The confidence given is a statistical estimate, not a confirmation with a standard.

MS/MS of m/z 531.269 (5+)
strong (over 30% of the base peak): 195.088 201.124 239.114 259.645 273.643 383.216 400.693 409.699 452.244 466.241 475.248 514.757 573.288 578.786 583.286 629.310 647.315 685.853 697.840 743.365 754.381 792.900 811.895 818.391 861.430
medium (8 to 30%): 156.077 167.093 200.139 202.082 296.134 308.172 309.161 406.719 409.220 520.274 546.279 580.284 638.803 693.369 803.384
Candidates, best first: {"THGIHASNIVDLTQTDRC(+57.02)LHARH": 0.99}
Molecular formula: C110H178N40O35S
Calculated mass: 2651.3099 Da
Intensity explained: 71%
Bonds covered: 16 of 22
Neutral mass: 2651.309 Da
Order taken from the database: T1-H2, S7-N8, T15-D16, R17-L19, A21-R22
Fragment annotation: 156.077 y1, 167.093 int HG-CO, 195.088 int HG, 202.082 int SN, 239.114 b2, 273.643 b5^2, 296.134 b3, 308.172 int HGI, 309.161 b6^2, 383.216 y3, 400.693 b8-H2O^2, 409.220 b4, 409.699 b8^2, 466.241 b9^2, 475.248 y7^2, 520.274 y4, 546.279 b5, 573.288 b11^2, 583.286 y9^2, 638.803 y10-NH3^2, 647.315 y10^2, 697.840 y11^2, 754.381 y12^2, 803.384 y13-NH3^2, 811.895 y13^2, 818.391 b8, 861.430 y14^2

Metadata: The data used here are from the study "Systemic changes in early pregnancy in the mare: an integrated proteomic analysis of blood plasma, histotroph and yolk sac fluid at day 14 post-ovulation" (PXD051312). Source species: Equus caballus. Plasma lysed in Na2CO3 with inhibitors, sonicated, urea/thiourea denatured, reduced (DTT), alkylated (iodoacetamide), Lys-C/trypsin digested, lipids precipitated with formic acid, desalted; processed in batches of 12; LC-MS/MS on Orbitrap (Exactive Plus / Exploris 480). Cleavage enzyme: trypsin. Precursor fragmentation: HCD.